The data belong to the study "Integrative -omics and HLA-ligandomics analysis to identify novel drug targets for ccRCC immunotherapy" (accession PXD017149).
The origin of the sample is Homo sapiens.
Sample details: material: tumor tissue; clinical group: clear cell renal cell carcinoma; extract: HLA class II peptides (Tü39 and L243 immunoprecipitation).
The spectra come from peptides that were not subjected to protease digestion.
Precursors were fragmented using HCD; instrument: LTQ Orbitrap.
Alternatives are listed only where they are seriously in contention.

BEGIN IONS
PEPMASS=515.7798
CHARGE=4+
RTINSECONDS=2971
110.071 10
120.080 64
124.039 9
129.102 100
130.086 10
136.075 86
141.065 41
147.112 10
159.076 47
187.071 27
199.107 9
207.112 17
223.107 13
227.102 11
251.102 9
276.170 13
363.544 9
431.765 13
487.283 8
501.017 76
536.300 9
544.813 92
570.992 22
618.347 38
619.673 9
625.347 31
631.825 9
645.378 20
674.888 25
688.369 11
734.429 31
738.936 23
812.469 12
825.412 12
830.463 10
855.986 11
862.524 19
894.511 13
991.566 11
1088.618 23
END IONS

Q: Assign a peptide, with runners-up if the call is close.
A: GEYSFKIFPEKNIRGFK (confidence 99%)

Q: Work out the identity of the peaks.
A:
  120.080 imm(F)
  129.102 y1-H2O
  130.086 y1-NH3
  136.075 imm(Y)
  147.112 y1
  159.076 a2
  187.071 b2
  199.107 int PE-CO
  223.107 int YS-CO
  227.102 int PE
  251.102 int YS
  276.170 y2-H2O
  363.544 y9³⁺
  431.765 y7²⁺
  487.283 y8-H2O²⁺
  536.300 y9-NH3²⁺
  544.813 y9²⁺
  570.992 y14³⁺
  618.347 y10²⁺
  625.347 y15³⁺
  674.888 y11²⁺
  734.429 y6
  738.936 y12²⁺
  812.469 y13²⁺
  825.412 b7
  855.986 y14²⁺
  862.524 y7
  991.566 y8
  1088.618 y9

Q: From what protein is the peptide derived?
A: Endoglin (ENG, P17813), residues 275 to 291.

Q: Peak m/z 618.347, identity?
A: The m/z 618.347 peak is y10²⁺, meaning the last 10 residues (FPEKNIRGFK), charge 2+.

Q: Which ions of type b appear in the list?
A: b2 and b7.

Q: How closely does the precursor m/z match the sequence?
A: Computed m/z 515.7796, giving +0.5 ppm error.